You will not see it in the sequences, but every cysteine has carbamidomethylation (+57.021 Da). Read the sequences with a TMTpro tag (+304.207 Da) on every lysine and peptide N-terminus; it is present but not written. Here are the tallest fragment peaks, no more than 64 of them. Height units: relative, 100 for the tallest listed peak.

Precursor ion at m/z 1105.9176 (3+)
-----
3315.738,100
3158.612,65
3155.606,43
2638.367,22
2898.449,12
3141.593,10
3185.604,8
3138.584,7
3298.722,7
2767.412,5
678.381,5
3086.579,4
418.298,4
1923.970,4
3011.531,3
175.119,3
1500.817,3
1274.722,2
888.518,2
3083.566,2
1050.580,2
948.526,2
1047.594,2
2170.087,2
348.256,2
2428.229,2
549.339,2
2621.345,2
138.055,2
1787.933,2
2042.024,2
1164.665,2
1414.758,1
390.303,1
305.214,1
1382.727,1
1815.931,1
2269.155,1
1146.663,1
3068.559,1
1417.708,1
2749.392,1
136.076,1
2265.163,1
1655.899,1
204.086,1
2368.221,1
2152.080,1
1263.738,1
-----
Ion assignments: y1 at 175.119 | y9 at 948.526 | y10 at 1047.594 | y11 at 1146.663 | y12 at 1274.722 | y14 at 1500.817 | y19 at 2152.080 | y20 at 2265.163 | y21 at 2428.229 | y23 at 2638.367 | y24 at 2767.412 | y25 at 2898.449 | b1 at 418.298 | b2 at 549.339 | b3 at 678.381 | b5 at 888.518 | b7 at 1164.665 | b8 at 1263.738 | b9 at 1414.758 | b11 at 1655.899 | b12 at 1815.931 | b14 at 2042.024 | b15 at 2170.087 | b16 at 2269.155 | b17 at 2368.221 | y23-17 at 2621.345 | y24-18 at 2749.392 | a1 at 390.303 | a12 at 1787.933 | parent at 3315.738 | immonium Y at 136.076 | intact tag at 305.214
Call: LMEPIYLVEIQCPEQVVGGIYGVLNR plus a sodium ion in place of a proton (+21.982 Da), site not determined
Chance of being right: 0.90
Precursor neutral mass: 3314.731 Da

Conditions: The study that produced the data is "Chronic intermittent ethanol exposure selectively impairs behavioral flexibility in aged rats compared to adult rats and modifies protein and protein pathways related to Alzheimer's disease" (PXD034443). The sample comes from Rattus norvegicus. Sample conditions: material: hippocampus; time: aged (70 weeks old at start); tmt mix: ethanol gavage and water gavage rats; fraction: 11. Protein cleavage by trypsin. The spectra were recorded on Q Exactive HF.